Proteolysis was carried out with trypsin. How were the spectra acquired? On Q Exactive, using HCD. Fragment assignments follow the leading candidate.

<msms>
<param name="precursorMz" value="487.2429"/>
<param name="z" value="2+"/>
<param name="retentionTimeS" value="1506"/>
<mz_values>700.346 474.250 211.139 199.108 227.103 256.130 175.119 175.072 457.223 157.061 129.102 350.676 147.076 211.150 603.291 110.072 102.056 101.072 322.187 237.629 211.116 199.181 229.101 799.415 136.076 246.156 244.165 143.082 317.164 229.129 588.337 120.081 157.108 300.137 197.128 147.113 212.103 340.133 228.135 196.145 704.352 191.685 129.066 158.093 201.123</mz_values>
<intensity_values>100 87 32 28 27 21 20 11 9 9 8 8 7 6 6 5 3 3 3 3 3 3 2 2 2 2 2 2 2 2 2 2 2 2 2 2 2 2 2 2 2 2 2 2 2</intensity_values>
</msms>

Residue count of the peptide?
9 residues in total.

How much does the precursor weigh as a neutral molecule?
Computed: 972.471 Da. Method: (m/z − 1.00728) × 2.

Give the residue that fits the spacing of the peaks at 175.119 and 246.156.
It works out to 71.037, which fits alanine (A) (residue mass 71.037).

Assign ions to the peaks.
y1 175.119
y2 246.156
y4 474.250
y4(2+) 237.629
y5 603.291
y6 700.346
y6(2+) 350.676
y7 799.415
b2 175.072
y1-H2O 157.108
y1-NH3 158.093
y2-NH3 229.129
y4-NH3 457.223
b2-H2O 157.061
b3-H2O 256.130
a2 147.076
int VP 197.128
int PE-CO 199.108
int PE 227.103
int PM 229.101
int PMA 300.137
immonium E 102.056

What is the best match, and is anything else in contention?
SSVPEPMAR, probability 0.99